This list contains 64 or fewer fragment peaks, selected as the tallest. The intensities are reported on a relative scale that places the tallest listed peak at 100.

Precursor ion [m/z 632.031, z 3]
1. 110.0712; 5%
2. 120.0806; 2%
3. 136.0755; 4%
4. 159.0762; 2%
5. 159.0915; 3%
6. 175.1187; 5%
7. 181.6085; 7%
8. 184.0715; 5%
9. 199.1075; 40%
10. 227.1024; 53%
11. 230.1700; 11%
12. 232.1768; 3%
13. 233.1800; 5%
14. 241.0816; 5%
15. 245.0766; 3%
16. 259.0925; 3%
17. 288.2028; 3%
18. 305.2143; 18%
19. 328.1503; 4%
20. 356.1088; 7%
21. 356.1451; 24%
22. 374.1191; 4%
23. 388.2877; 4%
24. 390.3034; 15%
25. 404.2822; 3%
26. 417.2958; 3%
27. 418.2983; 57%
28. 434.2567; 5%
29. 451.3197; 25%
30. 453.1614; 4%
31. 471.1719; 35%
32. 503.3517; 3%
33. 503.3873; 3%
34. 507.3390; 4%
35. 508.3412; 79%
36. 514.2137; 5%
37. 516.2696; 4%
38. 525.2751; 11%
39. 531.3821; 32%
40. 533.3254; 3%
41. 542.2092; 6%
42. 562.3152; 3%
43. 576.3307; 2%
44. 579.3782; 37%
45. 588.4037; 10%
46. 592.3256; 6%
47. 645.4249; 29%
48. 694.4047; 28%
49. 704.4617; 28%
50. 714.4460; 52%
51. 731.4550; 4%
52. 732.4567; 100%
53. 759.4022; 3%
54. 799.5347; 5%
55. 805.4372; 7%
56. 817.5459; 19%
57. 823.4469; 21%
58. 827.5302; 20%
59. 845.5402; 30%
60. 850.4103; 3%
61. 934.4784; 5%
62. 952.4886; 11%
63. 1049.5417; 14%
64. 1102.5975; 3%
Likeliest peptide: [+304.2071]-LIGGSIPEEDAGK[+304.2071], 99%
Modifications: a TMTpro tag on the N-terminus and a TMTpro tag on K13 | Molecular formula: C71[13C]14H142N16[15N]4O27 | Theoretical neutral mass: 1893.0704 Da | Explained intensity: 87% | Cleavages seen: 12 of 12 | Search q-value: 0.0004 | Protein: Omega-amidase NIT2 (NIT2, Q9NQR4) | Residues: 80-92 | Measured neutral mass: 1893.071 Da | Cleavage: one end was not made by the enzyme
Assigned peaks:
y1	451.3197
y2	508.3412
y3	579.3782
y4	694.4047
y5	823.4469
y6	952.4886
y7	1049.5417
y7++	525.2751
b1	418.2983
b2	531.3821
b3	588.4037
b4	645.4249
b5	732.4567
b6	845.5402
y5-H2O	805.4372
y6-H2O	934.4784
y7-H2O++	516.2696
b5-H2O	714.4460
b6-H2O	827.5302
a1	390.3034
a2	503.3873
a5	704.4617
a6	817.5459
int. PE-CO	199.1075
int. PE	227.1024
int. EE-H2O	241.0816
int. ED	245.0766
int. EE	259.0925
int. EED-H2O	356.1088
int. PEE	356.1451
int. EED	374.1191
int. PEED	471.1719
int. PEEDA	542.2092
cleaved tag	305.2143

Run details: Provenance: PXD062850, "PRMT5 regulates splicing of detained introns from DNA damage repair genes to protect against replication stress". Sample origin: Homo sapiens. The sample: material: Merkel cell carcinoma cells. Protein cleavage by trypsin. Acquisition: HCD on Orbitrap Eclipse.